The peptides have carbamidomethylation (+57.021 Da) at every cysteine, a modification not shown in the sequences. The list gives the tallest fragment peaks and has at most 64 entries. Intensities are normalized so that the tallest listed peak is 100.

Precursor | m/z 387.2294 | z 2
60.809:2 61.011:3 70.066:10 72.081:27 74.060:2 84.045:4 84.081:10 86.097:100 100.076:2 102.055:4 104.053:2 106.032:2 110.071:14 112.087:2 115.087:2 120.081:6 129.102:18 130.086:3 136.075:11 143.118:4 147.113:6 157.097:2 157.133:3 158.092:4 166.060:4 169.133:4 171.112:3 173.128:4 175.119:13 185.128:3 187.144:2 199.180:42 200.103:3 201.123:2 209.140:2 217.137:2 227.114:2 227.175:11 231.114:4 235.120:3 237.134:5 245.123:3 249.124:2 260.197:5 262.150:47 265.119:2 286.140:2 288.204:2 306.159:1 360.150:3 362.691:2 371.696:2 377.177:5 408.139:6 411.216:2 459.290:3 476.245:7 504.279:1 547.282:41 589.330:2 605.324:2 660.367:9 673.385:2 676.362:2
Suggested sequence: LLAVDSR (confidence 99%)
Mods: none
Error: -0.1 ppm
Protein: Desmoglein-1 (DSG1, Q02413)
Interpreted peaks:
72.081: imm V
86.097: imm L/I
112.087: imm R-NH3
143.118: internal AV-CO
157.133: internal LA-CO
158.092: y1-NH3
171.112: internal AV
175.119: y1
185.128: internal LA
199.180: a2
227.175: b2
245.123: y2-NH3
262.150: y2
286.140: internal AVD
360.150: y3-NH3
377.177: y3
476.245: y4
547.282: y5
660.367: y6

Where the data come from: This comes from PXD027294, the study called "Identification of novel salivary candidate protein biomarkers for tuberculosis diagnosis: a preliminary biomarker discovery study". The sample was sourced from Homo sapiens. Sample details: material: saliva. The digesting enzyme was trypsin. Precursors were fragmented using HCD; instrument: Q Exactive.